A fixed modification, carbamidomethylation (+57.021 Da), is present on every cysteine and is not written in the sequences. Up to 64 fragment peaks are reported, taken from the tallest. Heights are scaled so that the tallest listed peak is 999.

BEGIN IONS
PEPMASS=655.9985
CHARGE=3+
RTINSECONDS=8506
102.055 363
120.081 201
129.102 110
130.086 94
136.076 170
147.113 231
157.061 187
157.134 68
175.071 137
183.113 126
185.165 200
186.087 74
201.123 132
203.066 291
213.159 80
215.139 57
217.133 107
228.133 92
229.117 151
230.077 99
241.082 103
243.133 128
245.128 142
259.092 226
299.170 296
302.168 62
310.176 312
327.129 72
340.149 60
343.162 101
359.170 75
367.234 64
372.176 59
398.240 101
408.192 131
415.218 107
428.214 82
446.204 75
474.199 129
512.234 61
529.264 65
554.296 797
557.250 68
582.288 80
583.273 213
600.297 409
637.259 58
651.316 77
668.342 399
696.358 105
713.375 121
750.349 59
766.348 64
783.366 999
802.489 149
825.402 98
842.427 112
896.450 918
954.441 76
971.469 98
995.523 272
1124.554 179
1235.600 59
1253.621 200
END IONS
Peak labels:
* 147.11 = y1
* 310.18 = y2
* 554.30 = y4
* 668.34 = y5
* 783.37 = y6
* 896.45 = y7
* 995.52 = y8
* 1124.55 = y9
* 203.07 = b2
* 415.22 = b4
* 529.26 = b5
* 600.30 = b6
* 713.38 = b7
* 842.43 = b8
* 971.47 = b9
* 129.10 = y1-H2O
* 130.09 = y1-NH3
* 651.32 = y5-NH3
* 766.35 = y6-NH3
* 1235.60 = y10-H2O
* 512.23 = b5-NH3
* 582.29 = b6-H2O
* 583.27 = b6-NH3
* 696.36 = b7-NH3
* 825.40 = b8-NH3
* 954.44 = b9-NH3
* 175.07 = a2
* 185.17 = int. VL-CO
* 186.09 = int. NA
* 201.12 = int. EV-CO
* 213.16 = int. VL
* 215.14 = int. LE-CO
* 217.13 = int. PF-CO
* 228.13 = int. LN
* 229.12 = int. EV
* 230.08 = int. DN
* 241.08 = int. EE-H2O
* 243.13 = int. LE
* 245.13 = int. PF
* 259.09 = int. EE
* 299.17 = int. LNA
* 327.13 = int. DNP
* 343.16 = int. IDN
* 359.17 = int. NPF
* 372.18 = int. LEE
* 398.24 = int. VLNA
* 408.19 = int. PFY
* 428.21 = int. NALE
* 474.20 = int. DNPF
* 102.06 = Imm-E
* 120.08 = Imm-F
* 136.08 = Imm-Y
Top candidate: SDVLNALEEVIDNPFYK
Estimated confidence: firm
Molecular formula: C89H136N20O30 | Monoisotopic mass: 1964.9731 Da | Mass error: +0.3 ppm | Share of listed intensity explained: 89% | Source protein: glucuronosyltransferase (Ugt2b38, Q91WH2) | Residues: 424-440 | Precursor neutral mass: 1964.974 Da

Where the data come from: Species of origin: Mus musculus. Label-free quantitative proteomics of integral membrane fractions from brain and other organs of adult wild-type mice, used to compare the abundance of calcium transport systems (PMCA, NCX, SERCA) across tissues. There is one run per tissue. Recorded for this sample: genotype: wild type; material: kidney; extract: integral membrane fraction (carbonate-extracted); time: adult. Digestion: trypsin.